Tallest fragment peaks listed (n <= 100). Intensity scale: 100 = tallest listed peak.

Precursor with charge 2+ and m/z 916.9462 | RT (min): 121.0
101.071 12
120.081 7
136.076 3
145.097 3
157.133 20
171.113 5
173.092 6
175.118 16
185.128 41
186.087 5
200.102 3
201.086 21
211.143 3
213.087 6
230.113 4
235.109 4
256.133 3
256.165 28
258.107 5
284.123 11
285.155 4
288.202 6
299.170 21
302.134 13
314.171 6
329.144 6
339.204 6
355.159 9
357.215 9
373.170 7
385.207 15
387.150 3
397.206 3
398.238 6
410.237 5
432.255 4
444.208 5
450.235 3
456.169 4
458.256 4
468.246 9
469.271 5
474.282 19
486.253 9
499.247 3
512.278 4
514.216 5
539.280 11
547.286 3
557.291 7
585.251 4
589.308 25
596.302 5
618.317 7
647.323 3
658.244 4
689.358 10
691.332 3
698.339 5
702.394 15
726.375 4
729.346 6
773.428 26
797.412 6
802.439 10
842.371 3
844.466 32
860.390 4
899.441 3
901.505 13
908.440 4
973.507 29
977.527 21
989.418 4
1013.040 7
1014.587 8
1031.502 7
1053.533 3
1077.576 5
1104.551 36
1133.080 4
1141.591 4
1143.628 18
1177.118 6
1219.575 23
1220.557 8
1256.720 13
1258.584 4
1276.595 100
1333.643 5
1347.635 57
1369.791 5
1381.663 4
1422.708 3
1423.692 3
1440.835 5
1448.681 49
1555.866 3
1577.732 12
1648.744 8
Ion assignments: 1276.595 = y11 | 1347.635 = y12 | 1448.681 = y13 | 185.128 = b2 | 1104.551 = y9 | 844.466 = y7 | 973.507 = y8 | 256.165 = b3 | 773.428 = y6 | 589.308 = y4 | 1219.575 = y10 | 201.086 = int. AE | 157.133 = a2 | 474.282 = y3 | 175.118 = y1 | 385.207 = b4 | 702.394 = y5 | 302.134 = int. AET | 1577.732 = y14 | 539.280 = b6-18 | 284.123 = int. AET-18 | 357.215 = a4 | 486.253 = b5 | 468.246 = b5-18 | 373.170 = int. AETA | 557.291 = b6 | 173.092 = int. TA | 288.202 = y2 | 729.346 = b8 | 314.171 = int. LAE | 596.302 = b7-18 | 989.418 = b10 | 908.440 = parent-17^2 | 1258.584 = y11-18 | 230.113 = int. TAG | 145.097 = int. TA-28 | 842.371 = b9-18
First choice: ALAETAGDMEAAIDWLR
P(correct): 0.99
Mods: none; Formula: C79H125N21O27S; Calculated mass: 1831.8774 Da; Error: +0.2 ppm; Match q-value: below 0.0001; Residues whose order the peaks leave open: A1-L2
Likely also present: IGQVAQEAPATEDALIEIVLAADKER (3+, m/z 917.49): 171.113 = b2 | 299.170 = b3 | 398.238 = b4 | 432.255 = y3 | 547.286 = y4 | 618.317 = y5 | 689.358 = y6 | 726.375 = b7 | 797.412 = b8 | 802.439 = y7 | 901.505 = y8 | 1014.587 = y9 | 1143.628 = y10 | 1256.720 = y11 | 1381.663 = b14 | 1440.835 = y13 | 1555.866 = y14

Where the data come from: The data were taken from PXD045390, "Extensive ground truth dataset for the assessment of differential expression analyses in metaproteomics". Cleavage enzyme: trypsin. Spectra were recorded on Orbitrap Exploris 480 using HCD fragmentation.